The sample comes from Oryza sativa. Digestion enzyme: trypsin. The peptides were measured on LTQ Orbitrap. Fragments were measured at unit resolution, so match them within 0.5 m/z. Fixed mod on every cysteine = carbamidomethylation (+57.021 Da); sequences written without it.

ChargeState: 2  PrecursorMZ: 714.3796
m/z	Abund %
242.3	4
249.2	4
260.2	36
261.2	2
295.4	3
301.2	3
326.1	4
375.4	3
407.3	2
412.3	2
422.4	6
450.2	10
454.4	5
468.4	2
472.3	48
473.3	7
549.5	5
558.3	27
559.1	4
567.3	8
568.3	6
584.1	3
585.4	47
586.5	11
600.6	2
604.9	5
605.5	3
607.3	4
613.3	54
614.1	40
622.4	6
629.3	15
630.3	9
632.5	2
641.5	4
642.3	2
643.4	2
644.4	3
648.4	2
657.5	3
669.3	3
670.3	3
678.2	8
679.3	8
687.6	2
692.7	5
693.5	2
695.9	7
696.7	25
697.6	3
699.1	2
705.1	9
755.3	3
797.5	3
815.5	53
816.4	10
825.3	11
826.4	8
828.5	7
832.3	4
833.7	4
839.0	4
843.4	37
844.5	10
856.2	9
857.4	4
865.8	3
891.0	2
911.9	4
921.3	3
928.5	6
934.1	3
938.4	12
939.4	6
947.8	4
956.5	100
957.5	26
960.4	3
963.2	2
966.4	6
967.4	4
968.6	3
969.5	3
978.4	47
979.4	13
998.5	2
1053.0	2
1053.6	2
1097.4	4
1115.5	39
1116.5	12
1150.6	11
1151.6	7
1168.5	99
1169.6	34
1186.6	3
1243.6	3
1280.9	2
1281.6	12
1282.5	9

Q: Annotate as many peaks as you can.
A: y2 +IK = 260.2, y4 +PD = 472.3, y5 +L = 585.4, y7 +TE = 815.5, y8 +Y = 978.4, y9 +H = 1115.5, y9 2+ = 558.3, y10 +Q = 1243.6, y10 2+ = 622.4, y11 2+ +L = 679.3, b4 = 450.2, b5 +Y = 613.3, b7 +TE = 843.4, b8 +L = 956.5, b9 +P = 1053.6, b10 +D = 1168.5, b11 +I = 1281.6, y2-H2O = 242.3, y5-H2O = 567.3, y7-H2O = 797.5, y8-H2O = 960.4, b7-H2O = 825.3, b8-H2O = 938.4, b10-H2O = 1150.6, a8 = 928.5, y4 13C = 473.3, y5 13C = 586.5, y7 13C = 816.4, b7 13C = 844.5, b8 13C = 957.5, y8 13C = 979.4, y9 13C = 1116.5, b10 13C = 1169.6, b11 13C = 1282.5

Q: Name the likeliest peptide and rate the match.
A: ALQHYTELPDIK - almost certain

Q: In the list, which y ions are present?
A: y2, y4, y5, y7, y8, y9, y10 and y11.